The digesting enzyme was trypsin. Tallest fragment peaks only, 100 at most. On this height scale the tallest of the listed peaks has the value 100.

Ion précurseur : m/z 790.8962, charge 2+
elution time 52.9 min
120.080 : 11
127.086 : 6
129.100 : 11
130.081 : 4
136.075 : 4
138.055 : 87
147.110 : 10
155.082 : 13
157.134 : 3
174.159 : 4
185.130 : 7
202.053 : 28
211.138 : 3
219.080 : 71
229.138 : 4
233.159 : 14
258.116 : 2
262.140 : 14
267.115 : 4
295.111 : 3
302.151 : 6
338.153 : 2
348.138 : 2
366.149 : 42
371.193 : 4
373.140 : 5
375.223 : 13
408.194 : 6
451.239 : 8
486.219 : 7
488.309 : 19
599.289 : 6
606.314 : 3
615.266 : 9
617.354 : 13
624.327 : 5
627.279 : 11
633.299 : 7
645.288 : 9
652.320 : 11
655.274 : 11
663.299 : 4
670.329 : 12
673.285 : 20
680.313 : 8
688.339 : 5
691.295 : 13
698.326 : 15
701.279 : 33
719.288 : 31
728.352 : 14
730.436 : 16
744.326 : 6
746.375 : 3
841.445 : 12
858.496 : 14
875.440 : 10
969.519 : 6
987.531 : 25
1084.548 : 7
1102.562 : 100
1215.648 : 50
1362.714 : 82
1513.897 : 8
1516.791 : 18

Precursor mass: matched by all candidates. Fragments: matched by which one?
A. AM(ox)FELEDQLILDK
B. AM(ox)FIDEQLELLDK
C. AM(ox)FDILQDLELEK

AM(ox)FIDEQLELLDK (B). Count the b and y ions that match: 7 for A, 12 for B and 5 for C.

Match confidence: confident
Assignments: 120.080 [immonium F]; 155.082 [b(2)-CH4SO]; 219.080 [b(2)]; 262.140 [y(2)]; 267.115 [int. M(ox)F-CO]; 295.111 [int. M(ox)F]; 302.151 [b(3)-CH4SO]; 338.153 [a(3)]; 348.138 [b(3)-H2O]; 366.149 [b(3)]; 371.193 [int. EQL]; 375.223 [y(3)]; 408.194 [int. M(ox)FI]; 486.219 [int. IDEQ]; 488.309 [y(4)]; 617.354 [y(5)]; 730.436 [y(6)]; 746.375 [y(12)-H2O++]; 858.496 [y(7)]; 969.519 [y(8)-H2O]; 987.531 [y(8)]; 1084.548 [y(9)-H2O]; 1102.562 [y(9)]; 1215.648 [y(10)]; 1362.714 [y(11)]